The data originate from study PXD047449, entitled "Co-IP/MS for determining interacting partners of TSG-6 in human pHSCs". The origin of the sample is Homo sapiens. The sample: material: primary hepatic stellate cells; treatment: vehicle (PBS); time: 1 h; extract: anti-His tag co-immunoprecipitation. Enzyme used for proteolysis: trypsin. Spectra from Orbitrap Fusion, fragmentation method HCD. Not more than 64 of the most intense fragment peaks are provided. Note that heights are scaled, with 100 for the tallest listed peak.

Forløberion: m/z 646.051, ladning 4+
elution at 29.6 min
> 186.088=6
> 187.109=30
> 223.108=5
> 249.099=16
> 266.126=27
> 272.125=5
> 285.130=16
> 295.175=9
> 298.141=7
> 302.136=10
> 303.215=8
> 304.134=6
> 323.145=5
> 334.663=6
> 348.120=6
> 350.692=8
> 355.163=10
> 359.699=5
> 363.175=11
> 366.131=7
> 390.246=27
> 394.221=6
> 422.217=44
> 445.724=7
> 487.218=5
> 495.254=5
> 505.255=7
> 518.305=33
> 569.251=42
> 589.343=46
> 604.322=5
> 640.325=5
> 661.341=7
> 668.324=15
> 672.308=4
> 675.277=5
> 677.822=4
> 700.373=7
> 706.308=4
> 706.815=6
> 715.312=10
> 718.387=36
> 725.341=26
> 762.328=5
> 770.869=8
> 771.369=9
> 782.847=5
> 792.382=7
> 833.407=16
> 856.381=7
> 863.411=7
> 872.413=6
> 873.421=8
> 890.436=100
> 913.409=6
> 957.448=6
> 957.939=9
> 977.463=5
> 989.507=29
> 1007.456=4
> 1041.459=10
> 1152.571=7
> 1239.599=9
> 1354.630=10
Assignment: HQGVM[Oxidation]VGMGQK[Carboxymethyl]DSYVGDEAQSKR (75%)
Neutral mass: 2580.175 Da
Marked peaks: int(QG) (186.088); b2-NH3 (249.099); b2 (266.126); int(VGD) (272.125); b5++ (285.130); y5++ (295.175); int(K[Carboxymethyl]D) (302.136); y2 (303.215); int(GVM[Oxidation]) (304.134); b3 (323.145); b6++ (334.663); int(DSY-H2O) (348.120); y6-H2O++ (350.692); y6++ (359.699); b7++ (363.175); int(DSY) (366.131); y3 (390.246); a4 (394.221); b4 (422.217); y8++ (445.724); int(GQK[Carboxymethyl]D) (487.218); y9++ (495.254); b5-CH4SO (505.255); y4 (518.305); b5 (569.251); y5 (589.343); b6-CH4SO (604.322); a6 (640.325); b7-CH4SO (661.341); b6 (668.324); y12++ (677.822); y6-H2O (700.373); b13-H2O++ (706.308); b13-H2O++ 13C (706.815); b13++ (715.312); y6 (718.387); b7 (725.341); y13++ (770.869); y13++ 13C (771.369); b8-CH4SO (792.382); y7 (833.407); b8 (856.381); y15++ (863.411); y8-H2O (872.413); y8-NH3 (873.421); y8 (890.436); b9 (913.409); y17++ (957.448); b10-CH4SO (977.463); y9 (989.507); b10 (1041.459); y10 (1152.571); y11 (1239.599); y12 (1354.630)